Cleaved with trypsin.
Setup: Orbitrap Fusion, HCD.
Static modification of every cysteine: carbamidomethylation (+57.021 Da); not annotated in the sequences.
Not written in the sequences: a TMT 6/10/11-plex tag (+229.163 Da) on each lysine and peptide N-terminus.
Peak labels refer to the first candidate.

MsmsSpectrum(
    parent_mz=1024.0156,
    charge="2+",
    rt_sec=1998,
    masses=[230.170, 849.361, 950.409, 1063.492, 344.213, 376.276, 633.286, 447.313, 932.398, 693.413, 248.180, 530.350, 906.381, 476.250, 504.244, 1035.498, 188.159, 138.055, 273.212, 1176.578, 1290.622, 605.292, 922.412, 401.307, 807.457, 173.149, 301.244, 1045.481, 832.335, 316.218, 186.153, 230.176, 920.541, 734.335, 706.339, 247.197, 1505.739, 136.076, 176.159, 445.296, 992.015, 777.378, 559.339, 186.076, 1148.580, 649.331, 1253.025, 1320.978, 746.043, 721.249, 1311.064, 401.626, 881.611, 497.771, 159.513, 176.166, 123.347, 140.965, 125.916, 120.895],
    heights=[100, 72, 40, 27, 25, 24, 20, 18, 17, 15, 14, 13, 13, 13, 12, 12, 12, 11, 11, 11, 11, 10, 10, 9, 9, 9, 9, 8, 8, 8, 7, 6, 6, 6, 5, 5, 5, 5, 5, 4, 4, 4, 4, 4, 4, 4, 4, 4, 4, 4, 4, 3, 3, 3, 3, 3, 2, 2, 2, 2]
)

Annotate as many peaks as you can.
m/z 376.276: y1 +K
m/z 447.313: y2 +A
m/z 344.213: b1 +N
m/z 504.244: b2 +C
m/z 633.286: b3 +E
m/z 734.335: b4 +T
m/z 849.361: b5 +D
m/z 950.409: b6 +T
m/z 1063.492: b7 +L
m/z 1176.578: b8 +I
m/z 1290.622: b9 +N
m/z 530.350: y3-64
m/z 693.413: y4-64
m/z 807.457: y5-64
m/z 920.541: y6-64
m/z 832.335: b5-17
m/z 932.398: b6-18
m/z 1045.481: b7-18
m/z 316.218: a1
m/z 476.250: a2
m/z 605.292: a3
m/z 706.339: a4
m/z 922.412: a6
m/z 1035.498: a7
m/z 1148.580: a8
m/z 992.015: parent-64^2+
m/z 136.076: imm Y
m/z 230.170: intact tag

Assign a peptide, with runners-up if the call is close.
NCETDTLINYM(+15.99)AK
Confidence: almost certain, 99%
Alternative assignments: none close

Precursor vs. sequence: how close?
theoretical_mz=1024.0157; error=-0.1 ppm.